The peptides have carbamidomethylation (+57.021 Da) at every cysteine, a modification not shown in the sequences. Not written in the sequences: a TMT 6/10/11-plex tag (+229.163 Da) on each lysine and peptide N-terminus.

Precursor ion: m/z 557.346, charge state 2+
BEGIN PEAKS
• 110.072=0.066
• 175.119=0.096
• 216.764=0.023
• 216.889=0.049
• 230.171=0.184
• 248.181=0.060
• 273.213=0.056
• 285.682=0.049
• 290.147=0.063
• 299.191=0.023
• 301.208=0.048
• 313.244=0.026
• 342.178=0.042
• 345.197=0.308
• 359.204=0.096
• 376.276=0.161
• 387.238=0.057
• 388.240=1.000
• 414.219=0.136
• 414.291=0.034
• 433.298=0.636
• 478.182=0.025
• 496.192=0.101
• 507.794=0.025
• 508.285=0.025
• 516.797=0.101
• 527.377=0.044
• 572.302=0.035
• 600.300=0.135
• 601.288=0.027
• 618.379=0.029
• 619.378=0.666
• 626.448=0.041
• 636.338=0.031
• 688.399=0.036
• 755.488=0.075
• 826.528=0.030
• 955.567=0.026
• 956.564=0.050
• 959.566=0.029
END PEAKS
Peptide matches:
- ALIVEPSR - 90%
Modified residues: only the fixed ones
Calculated mass: 1112.6756 Da
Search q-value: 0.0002
Measured neutral mass: 1112.677 Da
Residues the ladder does not order: P6-S7
Annotated peaks: 175.119 -> y1+, 230.171 -> cleaved tag, 273.213 -> a1+, 301.208 -> b1+, 342.178 -> y3-NH3+, 359.204 -> y3+, 414.291 -> b2+, 527.377 -> b3+, 626.448 -> b4+, 755.488 -> b5+

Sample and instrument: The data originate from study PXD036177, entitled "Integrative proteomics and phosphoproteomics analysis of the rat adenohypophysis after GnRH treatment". Species sampled: Rattus norvegicus. Experimental condition: material: adenohypophysis; multiplexed conditions: negative control and GnRH (gonadorelin) treated. Proteolysis: trypsin. Fragmentation: HCD; instrument: Q Exactive HF.